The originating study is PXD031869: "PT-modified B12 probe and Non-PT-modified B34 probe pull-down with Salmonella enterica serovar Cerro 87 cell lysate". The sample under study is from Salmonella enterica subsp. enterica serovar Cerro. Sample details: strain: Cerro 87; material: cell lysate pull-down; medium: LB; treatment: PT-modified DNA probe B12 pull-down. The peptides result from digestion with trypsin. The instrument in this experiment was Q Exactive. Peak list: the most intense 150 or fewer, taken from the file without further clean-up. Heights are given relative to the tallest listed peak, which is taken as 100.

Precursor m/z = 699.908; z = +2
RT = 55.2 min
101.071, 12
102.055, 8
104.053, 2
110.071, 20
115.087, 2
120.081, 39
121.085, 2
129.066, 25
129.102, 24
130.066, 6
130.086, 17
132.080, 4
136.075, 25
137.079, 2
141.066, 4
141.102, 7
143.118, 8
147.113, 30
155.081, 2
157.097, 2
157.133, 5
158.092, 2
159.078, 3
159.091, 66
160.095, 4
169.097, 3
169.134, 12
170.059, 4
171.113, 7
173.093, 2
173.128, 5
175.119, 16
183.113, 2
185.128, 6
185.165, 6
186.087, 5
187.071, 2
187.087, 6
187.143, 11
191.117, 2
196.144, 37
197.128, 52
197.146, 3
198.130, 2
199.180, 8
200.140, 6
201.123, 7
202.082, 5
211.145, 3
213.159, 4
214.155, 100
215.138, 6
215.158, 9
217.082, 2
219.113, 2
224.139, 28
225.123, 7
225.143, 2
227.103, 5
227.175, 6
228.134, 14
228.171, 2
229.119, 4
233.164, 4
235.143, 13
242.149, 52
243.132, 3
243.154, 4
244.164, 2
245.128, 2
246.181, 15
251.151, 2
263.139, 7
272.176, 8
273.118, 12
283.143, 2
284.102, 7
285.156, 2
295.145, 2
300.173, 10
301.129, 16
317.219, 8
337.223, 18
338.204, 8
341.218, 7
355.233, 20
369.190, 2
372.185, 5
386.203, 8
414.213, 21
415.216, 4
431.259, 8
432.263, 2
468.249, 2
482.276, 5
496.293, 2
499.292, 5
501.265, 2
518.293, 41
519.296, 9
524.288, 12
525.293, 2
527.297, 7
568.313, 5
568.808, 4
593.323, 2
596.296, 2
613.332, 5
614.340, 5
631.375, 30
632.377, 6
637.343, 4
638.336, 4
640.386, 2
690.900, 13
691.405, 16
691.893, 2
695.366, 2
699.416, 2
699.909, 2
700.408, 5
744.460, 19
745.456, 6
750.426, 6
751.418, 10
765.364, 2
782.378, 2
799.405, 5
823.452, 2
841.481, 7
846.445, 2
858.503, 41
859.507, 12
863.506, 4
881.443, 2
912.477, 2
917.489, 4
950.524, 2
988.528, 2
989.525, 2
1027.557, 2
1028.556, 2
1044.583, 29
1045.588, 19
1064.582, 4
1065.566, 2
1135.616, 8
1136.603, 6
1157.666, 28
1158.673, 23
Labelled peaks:
- a1, 101.071
- y1-18, 129.102
- y1-17, 130.086
- int. AV-28, 143.118
- y1, 147.113
- int. NA-28, 158.092
- imm. W, 159.091
- imm. W+i, 160.095
- int. AV, 171.113
- int. IS-28, 173.128
- int. IS-18, 183.113
- int. NA, 186.087
- int. IL-28, 199.180
- int. NL-28, 200.140
- int. IS, 201.123
- int. SN, 202.082
- a2, 214.155
- a2+i, 215.158
- b2-18, 224.139
- b2-17, 225.123
- b2-18+i, 225.143
- int. IL, 227.175
- int. NL, 228.134
- y2-18, 228.171
- b2, 242.149
- b2+i, 243.154
- y2, 246.181
- int. LW-28, 272.176
- int. SNA, 273.118
- int. NAV, 285.156
- int. LW, 300.173
- int. WN, 301.129
- y3, 317.219
- b3-18, 337.223
- b3-17, 338.204
- int. NLI, 341.218
- b3, 355.233
- int. SNAV, 372.185
- int. ISNA, 386.203
- int. LWN, 414.213
- int. LWN+i, 415.216
- y4, 431.259
- y4+i, 432.263
- y5-17, 501.265
- y5, 518.293
- y5+i, 519.296
- b4-17, 524.288
- b4-17+i, 525.293
- int. ILWN, 527.297
- y6, 631.375
- y6+i, 632.377
- b5-18, 637.343
- precursor-18(2+), 690.900
- precursor-18(2+)+i, 691.405
- precursor(2+), 699.909
- y7, 744.460
- b6-18, 750.426
- b6-17, 751.418
- y8-17, 841.481
- y8, 858.503
- y8+i, 859.507
- b7-18, 863.506
- y9-17, 1027.557
- y9-17+i, 1028.556
- y9, 1044.583
- y9+i, 1045.588
- b9-18, 1064.582
- b9-17, 1065.566
- b10-18, 1135.616
- b10-17, 1136.603
- y10, 1157.666
- y10+i, 1158.673
Likeliest peptide: QILWNLISNAVK
Estimated confidence: high
Formula: C65H107N17O17
Share of listed intensity explained: 67%
Backbone bonds with an ion: 10 of 11